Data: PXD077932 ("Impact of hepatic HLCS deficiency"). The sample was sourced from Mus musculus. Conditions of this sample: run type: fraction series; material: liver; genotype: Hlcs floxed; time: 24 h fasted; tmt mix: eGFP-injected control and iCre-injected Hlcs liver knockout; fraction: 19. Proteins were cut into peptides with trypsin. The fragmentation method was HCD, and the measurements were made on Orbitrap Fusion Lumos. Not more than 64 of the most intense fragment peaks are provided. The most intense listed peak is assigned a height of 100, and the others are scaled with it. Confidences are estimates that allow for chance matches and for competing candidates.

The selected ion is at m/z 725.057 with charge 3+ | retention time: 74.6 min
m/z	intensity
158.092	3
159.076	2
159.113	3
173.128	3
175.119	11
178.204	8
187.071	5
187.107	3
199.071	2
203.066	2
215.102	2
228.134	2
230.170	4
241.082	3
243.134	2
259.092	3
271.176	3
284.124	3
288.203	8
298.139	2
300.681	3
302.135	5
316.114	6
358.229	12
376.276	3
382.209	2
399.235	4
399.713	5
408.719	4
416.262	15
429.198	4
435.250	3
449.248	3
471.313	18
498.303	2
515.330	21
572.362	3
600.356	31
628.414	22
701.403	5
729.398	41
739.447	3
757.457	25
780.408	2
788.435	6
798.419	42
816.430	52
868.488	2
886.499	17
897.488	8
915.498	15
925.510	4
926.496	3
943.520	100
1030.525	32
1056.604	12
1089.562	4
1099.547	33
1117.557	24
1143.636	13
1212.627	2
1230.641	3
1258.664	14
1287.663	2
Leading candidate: [TMT6plex]-QLEESVDSLGEELVQLR
Match probability: 99%
Close rivals: none in contention
PTMs: a TMT 6/10/11-plex tag on the N-terminus
Elemental formula: C90[13C]4H158N23[15N]O34
Intensity explained: 94%
Bonds covered: 16 of 16
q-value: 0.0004
Identified fragments: y8 at 943.520, b5 at 816.430, b5-H2O at 798.419, b4 at 729.398, b8-H2O at 1099.547, b7 at 1030.525, b3 at 600.356, y6 at 757.457, b8 at 1117.557, y5 at 628.414, y4 at 515.330, b2 at 471.313, y7 at 886.499, y3 at 416.262, b6 at 915.498, y11 at 1258.664, y10 at 1143.636, b1 at 358.229, y9 at 1056.604, y1 at 175.119, b6-H2O at 897.488, y2 at 288.203, a5 at 788.435, internal GEE at 316.114, internal SVD at 302.135, a4 at 701.403, internal GE at 187.071, internal LGEE at 429.198, a8 at 1089.562, y8-H2O at 925.510, y3-NH3 at 399.235, intact tag at 230.170, internal SVD-H2O at 284.124, y6-H2O at 739.447, internal SV-CO at 159.113, b9 at 1230.641, internal EE at 259.092, y8-NH3 at 926.496, y1-NH3 at 158.092, internal SV at 187.107, a3 at 572.362, internal EE-H2O at 241.082, y2-NH3 at 271.176, internal VD at 215.102, internal VQ at 228.134, internal DS at 203.066, b9-H2O at 1212.627, b10 at 1287.663, y7-H2O at 868.488, y4-NH3 at 498.303, internal GE-CO at 159.076, internal LE at 243.134